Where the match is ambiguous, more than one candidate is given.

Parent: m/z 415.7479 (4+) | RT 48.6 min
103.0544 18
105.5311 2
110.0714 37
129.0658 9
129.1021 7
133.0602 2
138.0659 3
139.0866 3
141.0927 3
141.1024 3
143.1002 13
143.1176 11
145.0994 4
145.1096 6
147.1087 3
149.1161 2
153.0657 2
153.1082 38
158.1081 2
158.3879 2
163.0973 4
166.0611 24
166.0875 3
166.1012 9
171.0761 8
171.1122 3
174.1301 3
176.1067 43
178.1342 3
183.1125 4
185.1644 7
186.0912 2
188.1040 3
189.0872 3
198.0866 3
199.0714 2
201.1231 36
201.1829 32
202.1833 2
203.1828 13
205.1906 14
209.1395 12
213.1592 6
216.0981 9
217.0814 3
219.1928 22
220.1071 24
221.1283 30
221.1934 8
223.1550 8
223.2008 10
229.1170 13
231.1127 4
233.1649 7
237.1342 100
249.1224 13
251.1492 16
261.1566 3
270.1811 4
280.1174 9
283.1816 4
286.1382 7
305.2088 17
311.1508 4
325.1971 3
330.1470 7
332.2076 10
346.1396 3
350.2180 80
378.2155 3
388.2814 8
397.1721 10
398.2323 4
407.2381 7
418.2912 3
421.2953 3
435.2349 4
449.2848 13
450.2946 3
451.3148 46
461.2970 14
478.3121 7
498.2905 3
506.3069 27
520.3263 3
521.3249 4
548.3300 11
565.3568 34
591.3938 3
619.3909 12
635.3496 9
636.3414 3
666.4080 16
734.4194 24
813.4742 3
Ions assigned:
- y1, 451.3148
- y2, 565.3568
- y2^2+, 283.1816
- y3, 666.4080
- y4, 813.4742
- y4^2+, 407.2381
- b2, 237.1342
- b3, 350.2180
- b4, 449.2848
- b5, 506.3069
- b6, 619.3909
- b7, 734.4194
- y2-NH3, 548.3300
- y3-NH3^2+, 325.1971
- y4-H2O^2+, 398.2323
- b3-H2O, 332.2076
- a2, 209.1395
- a5, 478.3121
- a6, 591.3938
- int. GI-CO, 143.1176
- int. GI, 171.1122
- int. LV-CO, 185.1644
- int. TN-CO, 188.1040
- int. TN-H2O, 198.0866
- int. ID-CO, 201.1231
- int. LV, 213.1592
- int. TN, 216.0981
- int. FT-CO, 221.1283
- int. HL-CO, 223.1550
- int. ID, 229.1170
- int. FT-H2O, 231.1127
- int. IF-CO, 233.1649
- int. FT, 249.1224
- int. HL, 251.1492
- int. IF, 261.1566
- int. LVG, 270.1811
- int. GID, 286.1382
- imm(H), 110.0714
- intact tag, 305.2088
Sequence: VHLVGIDIFTNK[iTRAQ8plex] - very strong
Modified residues: an iTRAQ 8-plex tag on K12 | Molecular formula: C70[13C]7H126N19[15N]O20 | Mass error: -2.3 ppm | Intensity explained: 59% | Cleavages seen: 10 of 11 | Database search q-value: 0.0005 | Protein match: Eukaryotic translation initiation factor 5A (B5LX05) | Species: Ctenopharyngodon idella | Precursor neutral mass: 1658.962 Da | Residues the ladder does not order: V1-H2

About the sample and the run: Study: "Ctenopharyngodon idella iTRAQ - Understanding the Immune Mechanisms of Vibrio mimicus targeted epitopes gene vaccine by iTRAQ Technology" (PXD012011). Sample origin: Ctenopharyngodon idella. Peptides were generated by digestion with trypsin. Measured on Q Exactive.